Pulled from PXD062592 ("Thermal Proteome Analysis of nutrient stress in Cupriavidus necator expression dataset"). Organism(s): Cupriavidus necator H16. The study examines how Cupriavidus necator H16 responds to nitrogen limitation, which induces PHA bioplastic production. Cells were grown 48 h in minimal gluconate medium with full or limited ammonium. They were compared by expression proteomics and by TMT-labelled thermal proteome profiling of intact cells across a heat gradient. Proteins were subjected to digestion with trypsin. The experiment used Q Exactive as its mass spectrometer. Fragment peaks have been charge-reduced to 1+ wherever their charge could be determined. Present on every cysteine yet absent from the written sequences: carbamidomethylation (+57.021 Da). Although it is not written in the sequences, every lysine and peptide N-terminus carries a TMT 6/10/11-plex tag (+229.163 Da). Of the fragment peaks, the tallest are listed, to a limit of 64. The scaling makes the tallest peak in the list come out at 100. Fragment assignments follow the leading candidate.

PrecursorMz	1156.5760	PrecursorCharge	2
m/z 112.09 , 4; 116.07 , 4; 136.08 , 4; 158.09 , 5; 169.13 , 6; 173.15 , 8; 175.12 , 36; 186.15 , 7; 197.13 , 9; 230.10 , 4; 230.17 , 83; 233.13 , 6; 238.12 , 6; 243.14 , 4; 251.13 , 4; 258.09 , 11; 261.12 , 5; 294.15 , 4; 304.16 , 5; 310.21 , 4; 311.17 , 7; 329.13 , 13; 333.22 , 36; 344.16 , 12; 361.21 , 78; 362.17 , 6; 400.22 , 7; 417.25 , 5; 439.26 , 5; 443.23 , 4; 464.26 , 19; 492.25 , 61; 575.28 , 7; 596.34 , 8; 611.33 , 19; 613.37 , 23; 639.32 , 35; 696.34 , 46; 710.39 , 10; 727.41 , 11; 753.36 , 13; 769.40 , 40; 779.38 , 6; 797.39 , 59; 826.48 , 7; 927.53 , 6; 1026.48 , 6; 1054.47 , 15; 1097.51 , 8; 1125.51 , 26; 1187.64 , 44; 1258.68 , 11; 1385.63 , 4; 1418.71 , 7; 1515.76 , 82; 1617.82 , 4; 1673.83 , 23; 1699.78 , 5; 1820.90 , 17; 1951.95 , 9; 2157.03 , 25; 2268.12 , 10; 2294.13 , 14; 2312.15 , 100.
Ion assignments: 2312.15 (prec), 230.17 (cleaved tag), 1515.76 (y13), 361.21 (b1), 492.25 (b2), 797.39 (b5), 696.34 (b4), 1187.64 (y10), 769.40 (a5), 175.12 (y1), 333.22 (a1), 639.32 (b3), 1125.51 (b8), 613.37 (y5), 1673.83 (y15), 611.33 (a3), 464.26 (a2), 1820.90 (y16), 1054.47 (b7), 329.13 (internal PCA), 344.16 (internal PYT-H2O), 1258.68 (y11), 727.41 (y6), 258.09 (internal PC), 710.39 (y6-NH3), 1951.95 (y17), 197.13 (internal PV), 596.34 (y5-NH3), 1097.51 (a8), 575.28 (internal PYTVN), 400.22 (y3-NH3), 1418.71 (y12), 826.48 (y7), 311.17 (internal VNP), 1026.48 (a7), 233.13 (internal PY-CO), 169.13 (internal PV-CO), 927.53 (y8), 779.38 (b5-H2O), 362.17 (internal PYT), 417.25 (y3), 304.16 (y2), 261.12 (internal PY), 1699.78 (b13), 439.26 (internal PVLE), 158.09 (y1-NH3), 243.14 (internal LE), 136.08 (imm(Y)), 230.10 (internal PC-CO), 310.21 (internal PVL), 1385.63 (b10), 112.09 (imm(R-NH3))
Proposed peptide: MMFGTPCAPYTVNPVLER - 0.99
Modifications: only the fixed ones | Molecular formula: C100[13C]4H163N24[15N]O28S3 | Mass error: +0.4 ppm | Matched intensity: 91% | Bond coverage: 15 of 17 | Protein match: Citrate synthase (cisY, Q0K8G2) | Residues: 205-222 | Order taken from the database: P9-Y10, P14-V15